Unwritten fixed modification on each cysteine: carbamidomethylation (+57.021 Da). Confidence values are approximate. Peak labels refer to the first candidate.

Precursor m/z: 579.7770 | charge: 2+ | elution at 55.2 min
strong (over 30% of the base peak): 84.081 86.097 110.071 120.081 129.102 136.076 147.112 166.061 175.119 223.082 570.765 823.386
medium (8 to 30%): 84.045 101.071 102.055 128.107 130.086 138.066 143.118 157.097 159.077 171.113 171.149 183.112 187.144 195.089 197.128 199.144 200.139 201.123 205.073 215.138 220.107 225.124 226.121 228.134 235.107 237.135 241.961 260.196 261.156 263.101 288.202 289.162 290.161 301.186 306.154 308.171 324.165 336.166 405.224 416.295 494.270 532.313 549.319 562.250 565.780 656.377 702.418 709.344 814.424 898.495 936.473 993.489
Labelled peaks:
175.119 → y1
289.162 → y2
549.319 → y4
709.344 → y5
823.386 → y6
936.473 → y7
993.489 → y8
166.061 → b1
223.082 → b2
336.166 → b3
205.073 → b2-H2O
138.066 → a1
195.089 → a2
308.171 → a3
570.765 → precursor-H2O++
143.118 → internal GI-CO
171.113 → internal GI
200.139 → internal IN-CO
228.134 → internal IN
86.097 → immonium L/I
110.071 → immonium H
120.081 → immonium F
Proposed sequence: (fo)-HGINCFINR
How sure: strong
Other candidates: none in contention
Mods: formylation on the N-terminus | Monoisotopic mass: 1157.5400 Da | Error: -0.5 ppm | Explained intensity: 52% | Bond coverage: 7 of 8 | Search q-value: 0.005

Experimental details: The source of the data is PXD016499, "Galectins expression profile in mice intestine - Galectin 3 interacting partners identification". Sample from Mus musculus. Sample conditions: strain: C57BL/6; material: jejunum enterocytes. Protease used: trypsin. Fragment ions were generated by HCD.